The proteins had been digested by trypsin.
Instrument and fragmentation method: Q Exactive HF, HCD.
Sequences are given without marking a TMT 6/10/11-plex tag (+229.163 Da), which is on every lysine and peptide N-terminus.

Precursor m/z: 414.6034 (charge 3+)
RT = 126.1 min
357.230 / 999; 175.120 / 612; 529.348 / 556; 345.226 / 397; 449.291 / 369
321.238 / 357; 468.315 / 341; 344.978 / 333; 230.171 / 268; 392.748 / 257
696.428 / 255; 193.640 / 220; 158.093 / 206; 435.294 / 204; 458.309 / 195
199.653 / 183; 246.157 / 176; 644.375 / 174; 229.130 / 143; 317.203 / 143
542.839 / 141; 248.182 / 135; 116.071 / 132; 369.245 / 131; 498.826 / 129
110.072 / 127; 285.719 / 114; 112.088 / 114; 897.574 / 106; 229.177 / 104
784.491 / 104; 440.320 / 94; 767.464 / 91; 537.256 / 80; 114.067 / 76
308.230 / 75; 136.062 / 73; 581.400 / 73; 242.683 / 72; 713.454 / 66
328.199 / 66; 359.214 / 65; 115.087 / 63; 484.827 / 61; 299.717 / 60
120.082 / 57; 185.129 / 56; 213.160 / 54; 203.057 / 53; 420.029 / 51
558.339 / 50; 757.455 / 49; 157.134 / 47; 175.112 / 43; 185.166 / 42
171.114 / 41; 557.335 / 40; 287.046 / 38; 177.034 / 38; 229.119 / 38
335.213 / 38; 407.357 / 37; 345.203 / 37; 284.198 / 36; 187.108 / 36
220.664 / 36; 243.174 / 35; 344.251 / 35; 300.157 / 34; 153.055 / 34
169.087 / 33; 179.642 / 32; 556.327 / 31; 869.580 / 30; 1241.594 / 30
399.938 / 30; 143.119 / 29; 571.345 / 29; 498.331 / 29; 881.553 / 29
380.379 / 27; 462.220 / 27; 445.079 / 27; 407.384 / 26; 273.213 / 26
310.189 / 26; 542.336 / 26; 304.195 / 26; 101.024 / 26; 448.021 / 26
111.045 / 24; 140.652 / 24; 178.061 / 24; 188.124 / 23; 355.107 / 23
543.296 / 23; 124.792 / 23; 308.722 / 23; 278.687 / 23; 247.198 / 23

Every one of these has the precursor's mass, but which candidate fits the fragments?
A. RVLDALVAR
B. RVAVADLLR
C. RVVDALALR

Choice A, RVLDALVAR. In terms of matched b and y ions, the counts are 17 for A, 5 for B and 4 for C.

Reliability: very strong
Ion assignments: {"357.230": "b4++", "175.120": "y1+", "529.348": "y5+", "345.226": "y3+", "449.291": "b6++", "468.315": "b2-NH3+", "230.171": "whole tag", "392.748": "b5++", "696.428": "b4-NH3+", "193.640": "b1++", "158.093": "y1-NH3+", "458.309": "y4+", "246.157": "y2+", "644.375": "y6+", "229.130": "y2-NH3+", "498.826": "b7++", "112.088": "immonium R-NH3", "897.574": "b6+", "784.491": "b5+", "767.464": "b5-NH3+", "581.400": "b3-NH3+", "713.454": "b4+", "328.199": "y3-NH3+", "299.717": "b3++", "185.129": "AL internal", "213.160": "VL internal", "757.455": "y7+", "157.134": "AL-CO internal", "185.166": "VL-CO internal", "171.114": "VA internal", "229.119": "LD internal", "284.198": "ALV internal", "243.174": "b2++", "300.157": "LDA internal", "869.580": "a6+", "143.119": "VA-CO internal"}